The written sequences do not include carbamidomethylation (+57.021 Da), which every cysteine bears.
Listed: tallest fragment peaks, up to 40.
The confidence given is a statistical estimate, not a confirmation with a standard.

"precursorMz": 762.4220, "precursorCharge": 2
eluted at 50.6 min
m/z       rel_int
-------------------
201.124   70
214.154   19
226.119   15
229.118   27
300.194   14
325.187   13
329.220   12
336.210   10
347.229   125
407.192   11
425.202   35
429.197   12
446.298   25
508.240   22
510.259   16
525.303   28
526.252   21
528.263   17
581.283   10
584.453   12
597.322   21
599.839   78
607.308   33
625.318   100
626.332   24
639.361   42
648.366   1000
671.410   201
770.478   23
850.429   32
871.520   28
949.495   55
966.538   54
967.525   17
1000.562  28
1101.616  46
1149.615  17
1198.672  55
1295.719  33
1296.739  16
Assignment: EVPPTETVPQVK(+72.02)K (50%) / EVPPTETVPQVKK(+72.02) (25%) / other (25%)
The fragments leave the site open.
Precursor neutral mass: 1522.829 Da
Labelled peaks (best match): y2 +K(+72.02)K at 347.229, y3 +V at 446.298, y5 +PQ at 671.410, y6 +V at 770.478, y7 +T at 871.520, y8 +E at 1000.562, y9 +T at 1101.616, y10 +P at 1198.672, y10 2+ at 599.839, y11 +P at 1295.719, y11 2+ at 648.366, b2 +EV at 229.118, y2-H2O at 329.220, y11-H2O 2+ at 639.361, a2 at 201.124, internal-PQ at 226.119, internal-VK(+72.02) at 300.194, internal-VPQ at 325.187, internal-PPTE at 425.202, internal-PTET at 429.197, internal-PQVK(+72.02) at 525.303, internal-PPTET at 526.252, internal-PPTETV at 625.318

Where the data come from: Material from Homo sapiens was analysed. Experimental condition: strain: HepG2; material: cells; health: hepatoblastoma; genotype: wild type; extract: lysine lactylation peptide enrichment (pan anti-Kla). Enzyme used for proteolysis: trypsin. Mass spectrometer Q Exactive HF, fragmentation HCD.